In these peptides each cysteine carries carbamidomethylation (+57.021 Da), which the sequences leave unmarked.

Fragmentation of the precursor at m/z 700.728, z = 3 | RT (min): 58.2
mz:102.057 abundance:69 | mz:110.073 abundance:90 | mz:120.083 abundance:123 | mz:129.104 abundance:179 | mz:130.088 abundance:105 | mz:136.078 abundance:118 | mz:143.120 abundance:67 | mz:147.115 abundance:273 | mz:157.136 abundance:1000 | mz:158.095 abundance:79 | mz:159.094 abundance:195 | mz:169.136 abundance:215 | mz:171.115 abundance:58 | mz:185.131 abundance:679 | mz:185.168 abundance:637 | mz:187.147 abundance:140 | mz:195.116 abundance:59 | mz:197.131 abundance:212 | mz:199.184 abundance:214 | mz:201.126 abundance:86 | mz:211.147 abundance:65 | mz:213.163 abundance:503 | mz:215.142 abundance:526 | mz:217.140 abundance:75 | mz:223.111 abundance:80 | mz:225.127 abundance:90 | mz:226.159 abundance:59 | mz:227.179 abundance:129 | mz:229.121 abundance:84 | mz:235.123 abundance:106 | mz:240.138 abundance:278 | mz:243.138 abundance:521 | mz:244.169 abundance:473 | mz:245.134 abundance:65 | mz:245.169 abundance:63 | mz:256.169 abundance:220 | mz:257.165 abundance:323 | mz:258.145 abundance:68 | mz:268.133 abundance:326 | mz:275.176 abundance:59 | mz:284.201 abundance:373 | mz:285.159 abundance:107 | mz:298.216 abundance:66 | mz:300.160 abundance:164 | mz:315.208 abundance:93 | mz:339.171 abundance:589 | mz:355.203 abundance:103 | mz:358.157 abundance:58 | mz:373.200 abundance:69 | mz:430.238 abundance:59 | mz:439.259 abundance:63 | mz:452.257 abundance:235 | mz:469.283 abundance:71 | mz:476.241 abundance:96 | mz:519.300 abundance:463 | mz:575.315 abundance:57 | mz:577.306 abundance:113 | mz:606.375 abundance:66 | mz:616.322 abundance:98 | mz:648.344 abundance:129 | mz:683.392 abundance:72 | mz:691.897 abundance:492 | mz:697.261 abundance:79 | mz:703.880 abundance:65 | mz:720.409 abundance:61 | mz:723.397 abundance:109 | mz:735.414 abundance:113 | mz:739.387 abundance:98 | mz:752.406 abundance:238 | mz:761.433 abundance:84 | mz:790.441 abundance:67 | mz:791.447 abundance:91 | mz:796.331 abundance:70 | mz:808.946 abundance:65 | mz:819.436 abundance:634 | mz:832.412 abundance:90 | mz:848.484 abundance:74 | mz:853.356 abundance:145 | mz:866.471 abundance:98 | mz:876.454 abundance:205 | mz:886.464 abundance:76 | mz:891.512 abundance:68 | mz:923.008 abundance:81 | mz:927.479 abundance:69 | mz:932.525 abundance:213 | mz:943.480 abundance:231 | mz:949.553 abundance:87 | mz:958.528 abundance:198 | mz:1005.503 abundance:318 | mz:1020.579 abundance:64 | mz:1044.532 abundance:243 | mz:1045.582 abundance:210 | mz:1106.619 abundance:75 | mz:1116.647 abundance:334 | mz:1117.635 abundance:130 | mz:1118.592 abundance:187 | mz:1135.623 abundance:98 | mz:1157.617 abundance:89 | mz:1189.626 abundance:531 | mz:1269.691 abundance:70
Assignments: y1 +K at 147.115, y2 +P at 244.169, y10 at 1106.619, y11 +Y at 1269.691, y12 2+ +H at 703.880, y13 2+ +P at 752.406, y14 2+ +L at 808.946, y15 2+ +D at 866.471, y16 2+ +L at 923.008, y17 2+ +A at 958.528, b2 +AL at 185.131, b3 +A at 256.169, y1-H2O at 129.104, y1-NH3 at 130.088, y2-H2O at 226.159, y3-H2O at 355.203, a2 at 157.136, internal-LAL at 298.216, internal-ALD at 300.160, internal-LDLP at 439.259, Imm-E at 102.057, Imm-H at 110.073, Imm-Y at 136.078
Proposed sequence: ALALDLPHYSAYSLIVEPK
Match probability: 99%
Formula: C99H154N22O28; Intensity explained: 25%; Bond coverage: 10 of 18; Protein: Heme chaperone HemW (hemN, A0A1D2LDX4); Residues: 178-196; Taxon: Brochothrix thermosphacta; Observed mass: 2099.162 Da; Order taken from the database: A1-L2, S10-E17

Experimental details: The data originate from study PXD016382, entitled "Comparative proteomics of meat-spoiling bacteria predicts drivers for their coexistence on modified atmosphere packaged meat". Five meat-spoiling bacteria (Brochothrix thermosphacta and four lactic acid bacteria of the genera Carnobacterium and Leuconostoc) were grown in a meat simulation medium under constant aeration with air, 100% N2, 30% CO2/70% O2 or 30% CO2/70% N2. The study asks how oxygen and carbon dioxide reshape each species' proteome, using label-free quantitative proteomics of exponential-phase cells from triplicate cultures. Digestion enzyme: trypsin. Note that the data were acquired on Q Exactive HF-X with HCD fragmentation.